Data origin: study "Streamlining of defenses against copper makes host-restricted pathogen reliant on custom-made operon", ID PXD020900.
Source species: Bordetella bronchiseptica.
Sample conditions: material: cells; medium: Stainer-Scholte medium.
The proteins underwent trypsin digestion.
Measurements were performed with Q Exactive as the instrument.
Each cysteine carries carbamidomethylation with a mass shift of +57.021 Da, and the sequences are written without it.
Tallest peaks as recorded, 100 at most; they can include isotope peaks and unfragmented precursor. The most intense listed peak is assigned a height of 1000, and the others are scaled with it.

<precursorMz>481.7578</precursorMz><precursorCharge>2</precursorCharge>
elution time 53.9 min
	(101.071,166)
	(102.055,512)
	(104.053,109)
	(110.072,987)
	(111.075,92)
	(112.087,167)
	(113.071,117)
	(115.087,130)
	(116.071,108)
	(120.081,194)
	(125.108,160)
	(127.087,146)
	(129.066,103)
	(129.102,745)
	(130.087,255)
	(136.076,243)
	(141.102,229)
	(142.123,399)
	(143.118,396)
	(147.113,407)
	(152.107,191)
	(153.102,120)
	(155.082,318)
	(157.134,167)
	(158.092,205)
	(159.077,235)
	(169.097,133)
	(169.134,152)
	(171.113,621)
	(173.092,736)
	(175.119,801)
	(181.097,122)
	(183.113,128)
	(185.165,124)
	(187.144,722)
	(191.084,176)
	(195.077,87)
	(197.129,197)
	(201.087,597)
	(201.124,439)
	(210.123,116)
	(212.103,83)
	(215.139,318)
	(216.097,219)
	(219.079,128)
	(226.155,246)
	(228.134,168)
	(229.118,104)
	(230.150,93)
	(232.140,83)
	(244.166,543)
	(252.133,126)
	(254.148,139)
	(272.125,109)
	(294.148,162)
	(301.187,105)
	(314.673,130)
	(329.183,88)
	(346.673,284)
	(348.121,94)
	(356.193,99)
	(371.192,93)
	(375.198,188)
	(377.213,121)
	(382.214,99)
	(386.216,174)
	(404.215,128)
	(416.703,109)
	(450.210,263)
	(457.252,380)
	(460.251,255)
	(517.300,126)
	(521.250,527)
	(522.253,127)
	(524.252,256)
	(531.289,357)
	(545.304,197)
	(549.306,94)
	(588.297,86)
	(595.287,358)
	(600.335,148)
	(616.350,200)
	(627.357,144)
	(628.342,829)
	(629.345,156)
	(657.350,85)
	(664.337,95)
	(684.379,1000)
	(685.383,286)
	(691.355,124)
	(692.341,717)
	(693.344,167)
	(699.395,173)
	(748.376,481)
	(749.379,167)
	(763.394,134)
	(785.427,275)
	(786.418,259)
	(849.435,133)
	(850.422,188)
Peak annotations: 104.053 -> imm(M); 112.087 -> imm(R-17); 158.092 -> y1-17; 175.119 -> y1; 187.144 -> a2; 197.129 -> b2-18; 215.139 -> b2; 244.166 -> a3; 254.148 -> b3-18; 301.187 -> a4; 329.183 -> b4; 386.216 -> y4-64; 416.703 -> y9-17^2+; 450.210 -> y4; 457.252 -> y5-64; 521.250 -> y5; 522.253 -> y5 iso1; 627.357 -> y7-64; 684.379 -> y8-64; 685.383 -> y8-64 iso1; 691.355 -> y7; 748.376 -> y8; 749.379 -> y8 iso1; 785.427 -> y9-64
Peptide candidates:
* LTGGLAGM[Oxidation]AR (confidence 99%)
Mods: oxidation on M8 | Chemical formula: C39H71N13O13S | Mass error: -0.5 ppm | Share of listed intensity explained: 30% | Bonds covered: 6 of 9 | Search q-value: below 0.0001 | Protein: Dihydrolipoyl dehydrogenase (lpdA_1, A0ABR4REC4) | Location: 210-219 | Order not shown by the fragments: L1-T2, G7-A9